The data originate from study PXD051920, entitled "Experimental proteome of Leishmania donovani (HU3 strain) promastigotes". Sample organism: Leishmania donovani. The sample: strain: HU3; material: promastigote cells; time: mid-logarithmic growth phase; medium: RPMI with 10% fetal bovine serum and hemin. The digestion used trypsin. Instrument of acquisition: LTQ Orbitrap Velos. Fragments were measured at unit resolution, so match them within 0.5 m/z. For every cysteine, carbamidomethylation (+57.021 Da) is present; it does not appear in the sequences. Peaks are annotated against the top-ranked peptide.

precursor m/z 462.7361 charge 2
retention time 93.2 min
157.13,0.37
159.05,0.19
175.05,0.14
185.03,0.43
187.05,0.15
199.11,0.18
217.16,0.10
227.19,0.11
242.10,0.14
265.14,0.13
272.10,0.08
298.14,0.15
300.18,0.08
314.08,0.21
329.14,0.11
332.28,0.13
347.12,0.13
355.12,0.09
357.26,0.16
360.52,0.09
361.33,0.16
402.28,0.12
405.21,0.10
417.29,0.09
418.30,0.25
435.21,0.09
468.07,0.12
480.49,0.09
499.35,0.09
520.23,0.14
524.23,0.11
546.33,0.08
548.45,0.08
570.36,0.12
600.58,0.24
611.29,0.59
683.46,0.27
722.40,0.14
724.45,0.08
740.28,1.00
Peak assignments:
* 157.13 = a2
* 159.05 = Imm-W
* 175.05 = y1
* 185.03 = b2
* 314.08 = b3
* 524.23 = y3
* 546.33 = b5-18
* 611.29 = y4
* 740.28 = y5
Proposed peptides:
* ALESYWR [very high, 99%]
Mods: none
Monoisotopic mass: 923.4501 Da
Mass error: +8.1 ppm
Bonds covered: 4 of 6
Observed mass: 923.458 Da
Order not fixed by the main ion series: A1-L2, Y5-W6